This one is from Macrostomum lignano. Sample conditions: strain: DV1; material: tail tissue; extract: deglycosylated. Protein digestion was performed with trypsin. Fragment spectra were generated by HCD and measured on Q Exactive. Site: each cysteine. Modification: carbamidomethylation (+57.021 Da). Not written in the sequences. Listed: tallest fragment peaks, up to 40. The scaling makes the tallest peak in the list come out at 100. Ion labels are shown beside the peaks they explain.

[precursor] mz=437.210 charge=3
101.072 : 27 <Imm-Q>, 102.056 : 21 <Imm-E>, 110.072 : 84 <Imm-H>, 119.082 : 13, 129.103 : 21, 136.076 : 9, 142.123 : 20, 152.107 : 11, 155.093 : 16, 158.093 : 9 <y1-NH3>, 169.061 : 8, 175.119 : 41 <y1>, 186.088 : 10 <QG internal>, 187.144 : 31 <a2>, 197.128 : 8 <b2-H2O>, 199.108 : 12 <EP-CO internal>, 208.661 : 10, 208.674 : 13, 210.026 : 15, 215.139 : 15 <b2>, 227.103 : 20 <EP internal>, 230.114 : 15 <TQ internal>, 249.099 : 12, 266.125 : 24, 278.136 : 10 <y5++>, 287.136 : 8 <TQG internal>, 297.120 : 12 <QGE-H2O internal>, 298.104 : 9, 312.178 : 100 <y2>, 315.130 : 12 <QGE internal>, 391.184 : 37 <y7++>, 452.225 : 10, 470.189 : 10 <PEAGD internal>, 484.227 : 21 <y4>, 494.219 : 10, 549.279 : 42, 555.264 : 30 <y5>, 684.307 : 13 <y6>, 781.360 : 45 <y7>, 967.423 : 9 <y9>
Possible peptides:
1. LTQGEPEAGDHR	99%
Modified residues: none
Share of listed intensity explained: 71%
Backbone bonds with an ion: 8 of 11
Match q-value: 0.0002
Neutral mass: 1308.608 Da
Order taken from the database: L1-T2, G4-E5, G9-D10